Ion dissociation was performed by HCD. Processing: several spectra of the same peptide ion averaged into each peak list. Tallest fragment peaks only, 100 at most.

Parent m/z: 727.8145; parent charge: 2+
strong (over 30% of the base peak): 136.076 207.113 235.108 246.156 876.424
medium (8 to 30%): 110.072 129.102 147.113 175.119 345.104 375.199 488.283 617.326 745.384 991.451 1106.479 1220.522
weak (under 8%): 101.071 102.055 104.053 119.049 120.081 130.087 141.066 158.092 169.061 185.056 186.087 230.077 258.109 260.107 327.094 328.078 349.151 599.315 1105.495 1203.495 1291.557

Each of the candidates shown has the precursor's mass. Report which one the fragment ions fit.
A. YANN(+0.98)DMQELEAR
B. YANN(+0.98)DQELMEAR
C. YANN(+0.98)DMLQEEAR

Answer A: YANN(+0.98)DMQELEAR. b and y ions matched: 13 for A, 10 for B and 11 for C.

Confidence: 90%
Next best: YAN(+0.98)NDMQELEAR 5%
What each peak is for the first candidate: {"y1": 175.119, "y2": 246.156, "y3": 375.199, "y4": 488.283, "y5": 617.326, "y6": 745.384, "y7": 876.424, "y8": 991.451, "y9": 1106.479, "y10": 1220.522, "y11": 1291.557, "b2": 235.108, "b3": 349.151, "y1-NH3": 158.092, "y5-H2O": 599.315, "y10-NH3": 1203.495, "a2": 207.113, "AN internal": 186.087, "NN(+0.98) internal": 230.077, "QE internal": 258.109, "MQ internal": 260.107, "NN(+0.98)D internal": 345.104, "Q immonium": 101.071, "E immonium": 102.055, "M immonium": 104.053, "Y immonium": 136.076}